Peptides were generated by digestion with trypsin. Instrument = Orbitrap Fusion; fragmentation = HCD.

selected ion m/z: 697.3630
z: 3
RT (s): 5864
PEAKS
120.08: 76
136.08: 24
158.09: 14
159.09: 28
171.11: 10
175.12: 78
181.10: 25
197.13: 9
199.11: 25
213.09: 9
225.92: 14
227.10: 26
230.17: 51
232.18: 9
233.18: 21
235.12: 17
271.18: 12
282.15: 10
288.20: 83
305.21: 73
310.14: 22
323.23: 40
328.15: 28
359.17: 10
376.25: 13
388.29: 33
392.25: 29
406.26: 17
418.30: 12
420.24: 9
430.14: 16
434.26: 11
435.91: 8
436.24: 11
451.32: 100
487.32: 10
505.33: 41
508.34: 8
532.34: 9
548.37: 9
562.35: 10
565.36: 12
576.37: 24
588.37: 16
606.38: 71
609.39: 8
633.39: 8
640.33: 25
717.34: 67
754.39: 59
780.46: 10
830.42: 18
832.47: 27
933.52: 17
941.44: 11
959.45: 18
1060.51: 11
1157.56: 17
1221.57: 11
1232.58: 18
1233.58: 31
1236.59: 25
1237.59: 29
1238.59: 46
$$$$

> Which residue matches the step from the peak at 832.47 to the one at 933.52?
Peak-to-peak difference 101.05; matches threonine (T), residue mass 101.05.

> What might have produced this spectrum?
[TMTpro]-SITPETPTEIPC[Carbamidomethyl]GDIR, near certain, 99%

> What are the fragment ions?
y1 (175.12), y2 (288.20), y6 (717.34), y6^2 (359.17), y7 (830.42), y9 (1060.51), y10 (1157.56), b1 (392.25), b2 (505.33), b3 (606.38), b5 (832.47), b6 (933.52), y1-NH3 (158.09), y2-NH3 (271.18), b2-H2O (487.32), b3-H2O (588.37), int(TPE-H2O) (310.14), int(TPE) (328.15), int(PC[Carbamidomethyl]GD) (430.14), tag ion (305.21)